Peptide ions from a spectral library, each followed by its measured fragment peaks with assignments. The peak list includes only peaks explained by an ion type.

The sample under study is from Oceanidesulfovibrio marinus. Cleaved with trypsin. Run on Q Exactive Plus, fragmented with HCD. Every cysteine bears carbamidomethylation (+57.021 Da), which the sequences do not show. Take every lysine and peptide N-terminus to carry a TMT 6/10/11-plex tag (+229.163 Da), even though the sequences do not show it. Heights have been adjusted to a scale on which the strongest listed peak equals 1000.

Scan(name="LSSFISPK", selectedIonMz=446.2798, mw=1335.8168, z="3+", ms2=[(120.081,477,"imm F"),(230.170,257,"intact tag"),(237.168,870,"y2++"),(280.683,118,"y3++"),(343.253,90,"b1+"),(376.275,795,"y1+"),(473.328,1000,"y2+"),(499.307,126,"b3-H2O+"),(517.318,484,"b3+"),(560.360,370,"y3+"),(636.388,242,"a4+"),(646.375,125,"b4-H2O+"),(664.386,905,"b4+"),(777.471,151,"b5+")])
P(correct): 0.99

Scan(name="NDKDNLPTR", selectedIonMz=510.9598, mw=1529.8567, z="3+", ms2=[(112.087,165,"imm R-NH3"),(157.108,41,"y1-H2O+"),(158.092,193,"y1-NH3+"),(175.119,1000,"y1+"),(230.170,385,"intact tag"),(344.212,49,"b1+"),(356.192,185,"y3-NH3+"),(373.218,84,"y3+"),(408.751,59,"b3++"),(459.240,205,"b2+"),(466.266,543,"b4++"),(504.954,127,"prec-H2O+++"),(505.291,157,"prec-H2O+++ 13C"),(523.287,317,"b5++"),(536.819,230,"y7++"),(579.829,356,"b6++"),(600.344,340,"y5+"),(628.354,43,"b7++"),(669.872,41,"b8-H2O++"),(670.375,50,"b8-H2O++ 13C"),(678.875,146,"b8++")])
P(correct): 0.99

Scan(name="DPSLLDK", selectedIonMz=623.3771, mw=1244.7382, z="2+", ms2=[(157.097,11,"int. PS-CO"),(185.092,20,"int. PS"),(230.170,464,"intact tag"),(280.165,12,"int. PSL-H2O"),(298.176,16,"int. PSL"),(345.196,1000,"b1+"),(376.275,615,"y1+"),(442.248,19,"b2+"),(451.281,29,"y6++"),(491.302,117,"y2+"),(526.285,18,"int. PSLLD"),(529.281,42,"b3+"),(604.387,76,"y3+"),(614.372,93,"prec-H2O++"),(642.365,89,"b4+"),(717.470,42,"y4+"),(755.451,60,"b5+"),(804.509,35,"y5+"),(870.476,242,"b6+"),(883.543,22,"y6-H2O+"),(901.555,551,"y6+")])
P(correct): 0.99

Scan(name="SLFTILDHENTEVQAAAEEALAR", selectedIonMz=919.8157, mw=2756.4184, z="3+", ms2=[(101.071,228,"imm Q"),(110.071,940,"imm H"),(120.080,365,"imm F"),(175.119,610,"y1+"),(230.170,1000,"intact tag"),(430.279,204,"b2+"),(578.828,303,"b8++"),(643.350,641,"b9++"),(700.373,640,"b10++"),(741.886,275,"b11-H2O++"),(742.388,345,"b11-NH3++"),(750.897,198,"b11++"),(806.416,464,"b12-H2O++"),(806.906,203,"b12-NH3++"),(815.417,620,"b12++"),(830.438,449,"y8+"),(864.946,277,"b13++"),(865.448,421,"b13++ 13C"),(901.472,558,"y9+"),(913.799,294,"prec-H2O+++"),(914.141,624,"prec-NH3+++"),(928.979,195,"b14++"),(1019.597,634,"b7+"),(1029.526,564,"y10+"),(1128.590,301,"y11+"),(1257.635,277,"y12+"),(1472.720,364,"y14+")])
P(correct): 0.95

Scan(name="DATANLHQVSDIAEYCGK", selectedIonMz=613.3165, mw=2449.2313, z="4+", ms2=[(101.071,19,"imm Q"),(102.055,124,"imm E"),(110.071,76,"imm H"),(133.043,184,"imm C(cam)"),(136.076,798,"imm Y"),(201.087,71,"int. AE"),(230.170,113,"intact tag"),(288.651,23,"y3-NH3++"),(296.105,17,"int. YC-CO"),(297.167,211,"y3++"),(324.100,43,"int. YC"),(345.196,18,"b1+"),(376.275,182,"y1+"),(378.699,80,"y4++"),(430.193,16,"int. QVSD"),(433.296,1000,"y2+"),(476.755,90,"b7++"),(540.785,340,"b8++"),(588.318,22,"b4+"),(590.319,230,"b9++"),(593.327,493,"y3+"),(624.830,32,"b10-H2O++"),(633.834,81,"b10++"),(682.344,62,"b11-H2O++"),(691.348,757,"b11++"),(702.363,42,"b5+"),(738.884,19,"b12-H2O++"),(747.890,245,"b12++"),(756.391,133,"y4+"),(774.405,16,"b13-H2O++"),(783.409,205,"b13++"),(815.446,90,"b6+"),(839.420,17,"b14-NH3++"),(847.930,205,"b14++"),(867.418,16,"y5-H2O+"),(885.433,28,"y5+"),(952.505,53,"b7+")])
P(correct): 0.99